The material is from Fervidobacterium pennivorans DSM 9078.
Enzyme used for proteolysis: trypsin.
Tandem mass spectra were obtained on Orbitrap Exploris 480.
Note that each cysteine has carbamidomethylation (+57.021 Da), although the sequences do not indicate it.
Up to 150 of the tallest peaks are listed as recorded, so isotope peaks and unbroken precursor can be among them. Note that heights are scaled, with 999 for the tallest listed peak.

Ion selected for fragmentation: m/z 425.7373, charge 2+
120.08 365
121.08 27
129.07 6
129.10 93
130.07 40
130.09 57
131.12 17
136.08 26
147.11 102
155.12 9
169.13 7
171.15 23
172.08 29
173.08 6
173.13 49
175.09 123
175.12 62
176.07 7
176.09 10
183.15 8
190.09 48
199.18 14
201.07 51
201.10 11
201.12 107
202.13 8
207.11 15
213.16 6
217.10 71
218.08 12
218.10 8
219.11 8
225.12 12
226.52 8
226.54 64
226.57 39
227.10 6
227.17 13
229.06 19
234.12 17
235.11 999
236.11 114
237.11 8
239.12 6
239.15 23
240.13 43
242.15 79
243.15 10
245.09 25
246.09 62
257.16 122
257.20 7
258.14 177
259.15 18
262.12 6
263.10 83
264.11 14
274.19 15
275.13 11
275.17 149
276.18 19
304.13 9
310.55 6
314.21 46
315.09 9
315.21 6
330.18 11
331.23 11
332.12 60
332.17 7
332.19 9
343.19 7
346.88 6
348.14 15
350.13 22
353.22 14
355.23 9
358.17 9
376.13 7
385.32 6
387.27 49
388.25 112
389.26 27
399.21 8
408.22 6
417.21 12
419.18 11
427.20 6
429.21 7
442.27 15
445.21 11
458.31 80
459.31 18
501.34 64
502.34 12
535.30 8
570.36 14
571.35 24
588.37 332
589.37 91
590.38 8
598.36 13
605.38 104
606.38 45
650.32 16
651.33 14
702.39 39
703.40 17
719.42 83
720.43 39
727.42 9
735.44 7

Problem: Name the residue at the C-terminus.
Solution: Lysine, written K.

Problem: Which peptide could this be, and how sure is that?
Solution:
1) DFSLIQK - 99%

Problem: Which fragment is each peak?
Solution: 120.08 = imm F | 121.08 = imm F iso1 | 129.10 = y1-H2O | 130.09 = y1-NH3 | 147.11 = y1 | 173.13 = internal SL-CO | 199.18 = internal LI-CO | 201.12 = internal SL | 202.13 = internal SL iso1 | 227.17 = internal LI | 235.11 = a2 | 236.11 = a2 iso1 | 237.11 = a2 iso2 | 242.15 = internal IQ | 243.15 = internal IQ iso1 | 245.09 = b2-H2O | 257.16 = y2-H2O | 258.14 = y2-NH3 | 259.15 = y2-NH3 iso1 | 263.10 = b2 | 264.11 = b2 iso1 | 275.17 = y2 | 276.18 = y2 iso1 | 314.21 = internal SLI | 332.12 = b3-H2O | 350.13 = b3 | 388.25 = y3 | 389.26 = y3 iso1 | 442.27 = internal SLIQ | 445.21 = b4-H2O | 501.34 = y4 | 502.34 = y4 iso1 | 570.36 = y5-H2O | 571.35 = y5-NH3 | 588.37 = y5 | 589.37 = y5 iso1 | 590.38 = y5 iso2 | 735.44 = y6
Probable co-eluting peptide: MNFALVR (2+), giving 175.12 = y1 | 246.09 = b2 | 274.19 = y2 | 387.27 = y3 | 458.31 = y4 | 605.38 = y5 | 719.42 = y6